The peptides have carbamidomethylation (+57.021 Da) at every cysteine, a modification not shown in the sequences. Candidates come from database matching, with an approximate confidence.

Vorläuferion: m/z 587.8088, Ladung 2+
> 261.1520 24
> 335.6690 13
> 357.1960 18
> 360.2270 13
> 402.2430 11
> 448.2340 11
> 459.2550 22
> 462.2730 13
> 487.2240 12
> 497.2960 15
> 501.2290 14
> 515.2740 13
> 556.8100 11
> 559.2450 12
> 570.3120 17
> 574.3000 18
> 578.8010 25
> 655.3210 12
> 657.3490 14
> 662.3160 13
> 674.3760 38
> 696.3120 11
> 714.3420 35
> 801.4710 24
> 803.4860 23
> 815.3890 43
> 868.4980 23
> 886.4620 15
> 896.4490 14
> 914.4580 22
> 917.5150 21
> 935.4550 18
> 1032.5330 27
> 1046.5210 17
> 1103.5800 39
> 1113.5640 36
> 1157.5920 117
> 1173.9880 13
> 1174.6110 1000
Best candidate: AADDKNVTVNK [confident]
Elemental formula: C48H83N15O19 | Precursor error: +3.5 ppm | Explained intensity: 74% | Cleavages seen: 7 of 10 | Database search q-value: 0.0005 | Protein match: Starch-binding associating with outer membrane (SAMN05444388_102377, A0A1M5J402) | Protein positions: 201-211 | Organism: Flavobacterium johnsoniae | Observed mass: 1173.603 Da | Specificity: one end was not made by the enzyme
Assigned peaks:
y2: 261.1520
y3: 360.2270
y6: 674.3760
y8: 917.5150
y8 2+: 459.2550
y9: 1032.5330
y10: 1103.5800
b5: 501.2290
b7: 714.3420
b8: 815.3890
b9: 914.4580
y6-NH3: 657.3490
b9-H2O: 896.4490
a9: 886.4620
prec-H2O 2+: 578.8010
prec: 1174.6110

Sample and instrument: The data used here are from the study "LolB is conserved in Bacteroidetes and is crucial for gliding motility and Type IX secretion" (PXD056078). Source organism: Flavobacterium johnsoniae. The protein sample was treated with trypsin for digestion. What were the spectra measured on? timsTOF Pro.